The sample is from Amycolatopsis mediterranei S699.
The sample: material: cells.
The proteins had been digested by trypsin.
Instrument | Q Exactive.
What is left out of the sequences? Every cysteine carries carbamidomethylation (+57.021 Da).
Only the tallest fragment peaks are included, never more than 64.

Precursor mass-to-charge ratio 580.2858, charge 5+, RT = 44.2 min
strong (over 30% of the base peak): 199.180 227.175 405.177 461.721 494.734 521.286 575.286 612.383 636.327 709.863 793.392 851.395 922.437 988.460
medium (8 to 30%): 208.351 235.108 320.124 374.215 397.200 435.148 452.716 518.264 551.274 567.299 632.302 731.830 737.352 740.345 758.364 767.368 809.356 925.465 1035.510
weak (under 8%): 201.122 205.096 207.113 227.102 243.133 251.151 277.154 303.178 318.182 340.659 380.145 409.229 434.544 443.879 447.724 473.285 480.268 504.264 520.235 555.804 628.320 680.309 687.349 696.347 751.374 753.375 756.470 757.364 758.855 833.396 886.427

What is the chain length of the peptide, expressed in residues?
24 amino acid residues.

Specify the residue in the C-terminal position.
Arginine (R)

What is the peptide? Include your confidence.
  ERQEHELINNTDFGLLHNTDFAQR (99%)

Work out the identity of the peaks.
205.096 is FG internal | 243.133 is EL internal | 251.151 is LH internal | 303.178 is y2 | 318.182 is FGL internal | 320.124 is DFG internal | 340.659 is b5²⁺ | 374.215 is y3 | 405.177 is b6²⁺ | 452.716 is b7-H2O²⁺ | 461.721 is b7²⁺ | 494.734 is y8²⁺ | 518.264 is b8²⁺ | 521.286 is y4 | 551.274 is y9²⁺ | 575.286 is b9²⁺ | 632.302 is b10²⁺ | 636.327 is y11²⁺ | 680.309 is b5 | 709.863 is y12²⁺ | 731.830 is b12-NH3²⁺ | 737.352 is y6 | 740.345 is b12²⁺ | 758.364 is y13-H2O²⁺ | 758.855 is y13-NH3²⁺ | 767.368 is y13²⁺ | 809.356 is b6 | 833.396 is y7-H2O | 851.395 is y7 | 922.437 is b7 | 988.460 is y8 | 1035.510 is b8
Probably co-isolated: LLVTDYLEPESAPHR, charge 3, m/z 580.64; its peaks: 227.175 is b2 | 409.229 is y3 | 480.268 is y4 | 567.299 is y5 | 696.347 is y6 | 793.392 is y7